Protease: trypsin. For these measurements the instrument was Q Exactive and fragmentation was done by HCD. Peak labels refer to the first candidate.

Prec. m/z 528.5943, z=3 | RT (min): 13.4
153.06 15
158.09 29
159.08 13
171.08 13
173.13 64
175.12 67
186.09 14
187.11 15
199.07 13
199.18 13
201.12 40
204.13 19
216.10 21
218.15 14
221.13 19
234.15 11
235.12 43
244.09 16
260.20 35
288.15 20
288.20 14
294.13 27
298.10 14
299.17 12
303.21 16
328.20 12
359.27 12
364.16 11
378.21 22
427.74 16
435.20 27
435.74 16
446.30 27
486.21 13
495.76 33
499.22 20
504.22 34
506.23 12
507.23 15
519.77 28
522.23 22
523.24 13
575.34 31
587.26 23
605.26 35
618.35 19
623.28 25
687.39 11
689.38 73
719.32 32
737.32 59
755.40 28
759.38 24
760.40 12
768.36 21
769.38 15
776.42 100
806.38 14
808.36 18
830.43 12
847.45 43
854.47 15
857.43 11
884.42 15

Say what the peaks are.
260.20,y2
359.27,y3
446.30,y4
575.34,y5
689.38,y6
776.42,y7
847.45,y8
235.12,b2
435.20,b4
522.23,b5
623.28,b6
737.32,b7
808.36,b8
759.38,y7-NH3
830.43,y8-NH3
288.15,b3-H2O
504.22,b5-H2O
605.26,b6-H2O
719.32,b7-H2O
158.09,int NA-CO
159.08,int AS
186.09,int NA
187.11,int SV
216.10,int TN
244.09,int NE

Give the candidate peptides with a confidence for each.
HPAESTNASNESVLK (prob. 99%)

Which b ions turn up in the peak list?
b2, b4, b5, b6, b7 and b8.